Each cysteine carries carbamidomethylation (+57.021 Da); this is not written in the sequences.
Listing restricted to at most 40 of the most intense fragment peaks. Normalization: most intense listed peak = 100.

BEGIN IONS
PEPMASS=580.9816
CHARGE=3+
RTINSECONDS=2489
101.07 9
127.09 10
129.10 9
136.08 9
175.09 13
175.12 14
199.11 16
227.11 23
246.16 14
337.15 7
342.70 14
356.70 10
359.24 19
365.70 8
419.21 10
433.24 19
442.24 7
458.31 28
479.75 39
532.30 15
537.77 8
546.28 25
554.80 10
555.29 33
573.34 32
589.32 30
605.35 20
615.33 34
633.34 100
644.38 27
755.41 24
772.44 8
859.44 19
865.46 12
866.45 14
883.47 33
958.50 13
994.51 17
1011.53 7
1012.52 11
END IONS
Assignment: FRDLTPE(-h2o)QQADVIAR
Posterior probability: 0.45
Close rivals: other 0.55
Assignments:
| m/z | ion |
|---|---|
| 101.07 | Q immonium |
| 175.12 | y_1 |
| 199.11 | int. TP |
| 246.16 | y_2 |
| 337.15 | int. PE(-h2o)Q |
| 356.70 | b_6-H2O++ |
| 359.24 | y_3 |
| 365.70 | b_6++ |
| 419.21 | b_3 |
| 442.24 | y_8-NH3++ |
| 458.31 | y_4 |
| 532.30 | b_4 |
| 546.28 | y_10-NH3++ |
| 554.80 | y_10++ |
| 573.34 | y_5 |
| 605.35 | a_5 |
| 615.33 | b_5-H2O |
| 633.34 | b_5 |
| 644.38 | y_6 |
| 755.41 | y_7-NH3 |
| 772.44 | y_7 |
| 883.47 | y_8-NH3 |
| 994.51 | y_9-NH3 |
| 1011.53 | y_9 |

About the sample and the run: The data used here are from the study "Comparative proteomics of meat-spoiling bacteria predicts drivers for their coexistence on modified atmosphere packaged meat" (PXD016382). Conditions of this sample: material: bacterial cells; medium: meat simulation medium; time: exponential growth phase. Protease for the digest: trypsin. The instrument was Q Exactive HF-X, and the fragmentation method was HCD.